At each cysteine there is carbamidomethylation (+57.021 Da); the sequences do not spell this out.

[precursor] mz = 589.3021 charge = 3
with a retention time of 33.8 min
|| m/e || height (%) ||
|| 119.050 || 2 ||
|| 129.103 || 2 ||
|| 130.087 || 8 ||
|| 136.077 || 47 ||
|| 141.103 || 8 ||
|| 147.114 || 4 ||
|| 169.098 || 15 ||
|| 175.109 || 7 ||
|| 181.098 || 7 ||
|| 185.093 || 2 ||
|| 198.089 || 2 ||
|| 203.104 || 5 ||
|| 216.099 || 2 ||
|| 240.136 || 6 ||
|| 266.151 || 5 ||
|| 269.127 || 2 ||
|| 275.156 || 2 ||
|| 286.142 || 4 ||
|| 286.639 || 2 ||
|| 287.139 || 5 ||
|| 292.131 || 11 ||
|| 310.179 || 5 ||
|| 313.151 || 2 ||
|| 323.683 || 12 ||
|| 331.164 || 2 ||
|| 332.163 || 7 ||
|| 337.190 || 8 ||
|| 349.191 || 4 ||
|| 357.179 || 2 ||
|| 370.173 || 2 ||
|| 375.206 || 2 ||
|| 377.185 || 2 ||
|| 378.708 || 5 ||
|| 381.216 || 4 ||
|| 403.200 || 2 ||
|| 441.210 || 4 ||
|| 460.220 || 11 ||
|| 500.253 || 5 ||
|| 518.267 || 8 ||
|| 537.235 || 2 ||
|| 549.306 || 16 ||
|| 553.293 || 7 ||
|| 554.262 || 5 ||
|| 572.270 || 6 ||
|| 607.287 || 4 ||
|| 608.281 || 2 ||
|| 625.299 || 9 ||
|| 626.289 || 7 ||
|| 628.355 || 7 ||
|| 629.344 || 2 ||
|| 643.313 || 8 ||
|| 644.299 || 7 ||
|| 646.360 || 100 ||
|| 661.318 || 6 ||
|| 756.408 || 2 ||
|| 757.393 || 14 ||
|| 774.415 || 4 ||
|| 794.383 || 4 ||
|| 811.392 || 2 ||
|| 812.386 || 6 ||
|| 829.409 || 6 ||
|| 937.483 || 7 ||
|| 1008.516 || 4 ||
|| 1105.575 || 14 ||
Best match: TTTANTAPAYQPPAAYK
How sure: 0.99
Chemical formula: C79H120N20O26 | Monoisotopic mass: 1764.8683 Da | Matched intensity: 82% | Organism: Homo sapiens | Precursor neutral mass: 1764.884 Da
Marked peaks: y1 147.114, y2 310.179, y3 381.216, y5 549.306, y5(2+) 275.156, y6 646.360, y6(2+) 323.683, y7 774.415, y8 937.483, y9 1008.516, y10 1105.575, y10(2+) 553.293, b2 203.104, b7 661.318, b9 829.409, y1-H2O 129.103, y1-NH3 130.087, y7-NH3 757.393, b2-H2O 185.093, b3-H2O 286.142, b4-H2O 357.179, b6-H2O 572.270, b7-H2O 643.313, b7-NH3 644.299, b9-H2O 811.392, b9-NH3 812.386, a2 175.109, internal-AP-CO 141.103, internal-AP 169.098, internal-NT-H2O 198.089, internal-NT 216.099, internal-APA 240.136, internal-PPA 266.151, internal-TAN-H2O 269.127, internal-TAN 287.139, internal-YQ 292.131, internal-PAY 332.163, internal-PPAA 337.190, internal-APAY 403.200, internal-PAYQ 460.220, internal-PPAAY 500.253, imm(Y) 136.077

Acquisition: Organism: Homo sapiens. MS/MS fragmentation: HCD.